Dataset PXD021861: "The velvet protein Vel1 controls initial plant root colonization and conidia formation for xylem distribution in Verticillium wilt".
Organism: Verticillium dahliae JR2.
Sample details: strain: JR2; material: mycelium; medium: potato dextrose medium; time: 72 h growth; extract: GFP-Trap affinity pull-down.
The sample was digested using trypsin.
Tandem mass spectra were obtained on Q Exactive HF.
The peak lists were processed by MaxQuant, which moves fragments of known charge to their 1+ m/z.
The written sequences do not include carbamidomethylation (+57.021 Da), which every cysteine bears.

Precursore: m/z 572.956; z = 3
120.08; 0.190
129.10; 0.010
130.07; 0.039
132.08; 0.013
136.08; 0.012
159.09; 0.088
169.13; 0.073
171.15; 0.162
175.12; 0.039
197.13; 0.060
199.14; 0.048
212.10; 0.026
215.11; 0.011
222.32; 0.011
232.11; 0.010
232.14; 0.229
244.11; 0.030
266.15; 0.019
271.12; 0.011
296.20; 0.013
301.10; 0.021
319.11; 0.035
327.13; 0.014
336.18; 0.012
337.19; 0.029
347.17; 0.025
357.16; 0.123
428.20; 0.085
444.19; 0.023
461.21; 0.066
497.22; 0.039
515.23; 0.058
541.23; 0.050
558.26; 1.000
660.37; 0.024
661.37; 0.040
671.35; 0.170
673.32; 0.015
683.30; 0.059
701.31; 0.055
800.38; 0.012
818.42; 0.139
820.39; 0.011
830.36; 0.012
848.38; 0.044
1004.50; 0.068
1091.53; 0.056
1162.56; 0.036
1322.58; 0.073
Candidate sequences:
1. VVPVCASWFLPNDGR [secure]
PTMs: only the fixed ones
Monoisotopic mass: 1715.8454 Da
Protein match: Rhodanese domain-containing protein (BJF96_g711, A0A2J8CFZ1)
Location: 61-75
Observed mass: 1715.846 Da
Annotated peaks: 120.08 is imm(F), 159.09 is imm(W), 169.13 is internal VP-CO, 171.15 is a(2), 175.12 is y(1), 197.13 is internal VP, 199.14 is b(2), 212.10 is internal PN, 215.11 is y(2)-NH3, 232.14 is y(2), 271.12 is y(5)-NH3^2, 296.20 is b(3), 301.10 is internal CAS-H2O, 319.11 is internal CAS, 327.13 is internal PND, 336.18 is y(6)^2, 347.17 is y(3), 357.16 is internal PVC, 428.20 is internal PVCA, 444.19 is y(4)-NH3, 461.21 is y(4), 515.23 is internal PVCAS, 541.23 is y(5)-NH3, 558.26 is y(5), 671.35 is y(6), 701.31 is internal PVCASW, 818.42 is y(7), 1004.50 is y(8), 1091.53 is y(9), 1162.56 is y(10), 1322.58 is y(11)